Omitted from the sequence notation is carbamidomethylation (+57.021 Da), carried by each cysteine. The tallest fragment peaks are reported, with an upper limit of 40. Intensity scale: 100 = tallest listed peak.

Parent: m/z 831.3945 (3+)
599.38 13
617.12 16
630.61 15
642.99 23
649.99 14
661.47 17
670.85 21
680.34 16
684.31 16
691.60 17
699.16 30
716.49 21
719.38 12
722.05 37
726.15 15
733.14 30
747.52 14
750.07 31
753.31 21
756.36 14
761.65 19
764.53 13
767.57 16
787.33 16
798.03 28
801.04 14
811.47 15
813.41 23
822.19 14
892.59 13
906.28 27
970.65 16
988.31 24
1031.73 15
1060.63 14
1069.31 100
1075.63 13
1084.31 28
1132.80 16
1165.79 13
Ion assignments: y19 2+ 1069.31, b19 2+ 1084.31, b20 2+ 1165.79
Matches: {"INKPGSQLDSSQKRDGEYYYSG": "toss-up"}

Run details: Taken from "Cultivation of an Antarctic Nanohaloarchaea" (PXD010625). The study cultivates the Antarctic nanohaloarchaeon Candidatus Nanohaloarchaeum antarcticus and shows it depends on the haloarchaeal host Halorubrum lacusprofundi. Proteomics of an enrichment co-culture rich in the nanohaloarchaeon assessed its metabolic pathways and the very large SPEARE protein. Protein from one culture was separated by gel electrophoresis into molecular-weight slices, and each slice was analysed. Proteins were subjected to digestion with trypsin. Recorded on Orbitrap Fusion Lumos. Fragment tolerance: 0.5 m/z.